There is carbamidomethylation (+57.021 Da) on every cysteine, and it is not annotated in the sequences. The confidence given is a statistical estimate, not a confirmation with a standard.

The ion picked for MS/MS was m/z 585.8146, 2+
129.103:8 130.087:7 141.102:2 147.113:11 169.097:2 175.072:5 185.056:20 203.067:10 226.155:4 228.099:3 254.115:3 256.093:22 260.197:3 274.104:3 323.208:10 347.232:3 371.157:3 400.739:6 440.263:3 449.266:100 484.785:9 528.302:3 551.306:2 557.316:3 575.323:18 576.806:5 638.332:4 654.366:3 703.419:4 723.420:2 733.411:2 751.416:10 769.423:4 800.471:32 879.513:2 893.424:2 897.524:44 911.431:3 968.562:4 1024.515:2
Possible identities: {"N(+0.98)SAPPKPMSLK": 0.99}
PTMs: deamidation on N1
Elemental formula: C51H87N13O16S
Monoisotopic mass: 1169.6114 Da
Mass error: +2.7 ppm
Intensity explained: 94%
Backbone bonds with an ion: 9 of 10
From protein: T-complex protein 10A homolog 1 (TCP10L, Q8TDR4)
Residues: 161-171
Order not fixed by the main ion series: P7-M8
Labelled peaks:
129.103 8 y1-H2O
130.087 7 y1-NH3
141.102 2 int AP-CO
147.113 11 y1
169.097 2 int AP
175.072 5 a2
185.056 20 b2-H2O
203.067 10 b2
226.155 4 int PK
228.099 3 n/a
254.115 3 n/a
256.093 22 b3-H2O
260.197 3 y2
274.104 3 b3
323.208 10 int PPK
347.232 3 y3
371.157 3 b4
400.739 6 y7++
440.263 3 y8-H2O++
449.266 100 y8++
484.785 9 y9++
528.302 3 y10++
551.306 2 int PPKPM
557.316 3 y5-H2O
575.323 18 y5
576.806 5 p-H2O++
638.332 4 int PPKPMS
654.366 3 int PKPMSL
703.419 4 y6
723.420 2 n/a
733.411 2 n/a
751.416 10 n/a
769.423 4 n/a
800.471 32 y7
879.513 2 y8-H2O
893.424 2 b9-H2O
897.524 44 y8
911.431 3 b9
968.562 4 y9
1024.515 2 b10

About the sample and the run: Source species: Homo sapiens. The technique used to fragment the peptides was HCD.